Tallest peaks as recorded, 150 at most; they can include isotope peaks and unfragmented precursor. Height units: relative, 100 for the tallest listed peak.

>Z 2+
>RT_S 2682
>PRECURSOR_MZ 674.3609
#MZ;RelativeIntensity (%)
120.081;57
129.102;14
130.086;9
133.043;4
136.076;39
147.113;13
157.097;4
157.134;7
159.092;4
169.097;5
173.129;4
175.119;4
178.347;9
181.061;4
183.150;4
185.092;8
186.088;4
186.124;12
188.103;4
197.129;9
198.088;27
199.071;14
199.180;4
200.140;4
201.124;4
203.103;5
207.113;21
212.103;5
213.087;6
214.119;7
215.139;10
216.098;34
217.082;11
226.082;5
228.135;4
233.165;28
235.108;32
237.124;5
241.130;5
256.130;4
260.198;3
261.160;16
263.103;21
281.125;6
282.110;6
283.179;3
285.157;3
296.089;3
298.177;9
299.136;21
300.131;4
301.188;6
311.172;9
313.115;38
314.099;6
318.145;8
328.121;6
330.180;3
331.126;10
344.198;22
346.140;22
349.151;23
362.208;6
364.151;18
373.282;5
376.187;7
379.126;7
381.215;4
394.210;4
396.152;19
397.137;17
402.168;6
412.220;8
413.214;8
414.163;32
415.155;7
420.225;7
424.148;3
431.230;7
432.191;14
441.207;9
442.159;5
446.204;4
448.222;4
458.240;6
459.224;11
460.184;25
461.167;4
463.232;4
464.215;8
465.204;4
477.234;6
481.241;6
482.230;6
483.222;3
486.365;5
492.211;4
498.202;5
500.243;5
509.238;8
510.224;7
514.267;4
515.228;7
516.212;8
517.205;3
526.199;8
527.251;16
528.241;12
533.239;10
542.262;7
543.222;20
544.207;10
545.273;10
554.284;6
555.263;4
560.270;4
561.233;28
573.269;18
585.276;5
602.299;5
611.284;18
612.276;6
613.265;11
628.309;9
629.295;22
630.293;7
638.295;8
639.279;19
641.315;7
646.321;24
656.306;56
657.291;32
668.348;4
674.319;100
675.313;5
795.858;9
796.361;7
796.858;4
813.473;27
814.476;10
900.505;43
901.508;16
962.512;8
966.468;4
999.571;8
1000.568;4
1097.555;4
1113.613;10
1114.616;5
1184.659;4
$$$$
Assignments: y8 = 900.51, immonium Y = 136.08, b2 = 235.11, y7 = 813.47, b3 = 349.15, a2 = 207.11, y8 isotope = 901.51, y1-H2O = 129.10, y1 = 147.11, y7 isotope = 814.48, y10 = 1113.61, y1-NH3 = 130.09, y9 = 999.57, a4 = 420.23, y3 = 373.28, y10 isotope = 1114.62, y4 = 486.37, y11 = 1184.66, b4 = 448.22, y9 isotope = 1000.57, y2 = 260.20
Candidates, best first:
1. YANVSPDDILLK, confident, 99%
Modifications: none | Bond coverage: 9 of 11 | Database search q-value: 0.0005 | Species: Arabidopsis thaliana | Neutral mass: 1346.707 Da | Termini: one end was not made by the enzyme

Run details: Organism: Arabidopsis thaliana. The sample: material: whole seedlings; time: 11 days old. The enzyme used for digestion was trypsin. Instrument = Orbitrap Fusion Lumos; fragmentation = HCD.